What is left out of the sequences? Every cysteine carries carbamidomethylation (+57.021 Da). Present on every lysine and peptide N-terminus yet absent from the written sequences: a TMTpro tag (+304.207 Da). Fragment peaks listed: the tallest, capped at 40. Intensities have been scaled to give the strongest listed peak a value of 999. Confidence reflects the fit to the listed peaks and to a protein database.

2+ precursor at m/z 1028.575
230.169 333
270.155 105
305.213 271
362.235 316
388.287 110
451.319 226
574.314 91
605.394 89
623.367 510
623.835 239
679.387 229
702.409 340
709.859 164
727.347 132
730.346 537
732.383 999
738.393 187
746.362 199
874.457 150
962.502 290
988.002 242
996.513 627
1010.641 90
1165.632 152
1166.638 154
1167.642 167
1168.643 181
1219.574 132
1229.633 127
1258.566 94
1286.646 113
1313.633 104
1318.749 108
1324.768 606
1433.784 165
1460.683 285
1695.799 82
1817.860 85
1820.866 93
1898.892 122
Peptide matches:
  GPTGDPGKN(deam)GDK (confidence 70%)
Measured neutral mass: 2055.135 Da
Assigned peaks:
| m/z | ion |
|---|---|
| 305.213 | cleaved tag |
| 362.235 | b1 |
| 451.319 | y1 |
| 623.367 | y3 |
| 702.409 | internal DPGK |
| 732.383 | b5 |
| 738.393 | y4 |
| 874.457 | internal PGKN(deam)GD |
| 1318.749 | b8 |
| 1324.768 | y7 |
| 1433.784 | b9 |

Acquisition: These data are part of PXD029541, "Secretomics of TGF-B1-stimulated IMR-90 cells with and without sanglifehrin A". Taxon: Homo sapiens. The study asks whether the natural product sanglifehrin A, which targets the collagen chaperone cyclophilin B, reduces collagen secretion by activated myofibroblasts. The secreted proteins of TGF-beta1-stimulated IMR-90 lung fibroblasts, with and without sanglifehrin A, were profiled by TMT-labelled quantitative proteomics. Each run holds a fraction of one multiplexed pool. Sample conditions: strain: IMR-90; material: lung fibroblast culture supernatant (secretome); method: TMT multiplexed, Orbitrap Fusion Lumos; extract: tryptic peptides. Digestion protease: trypsin.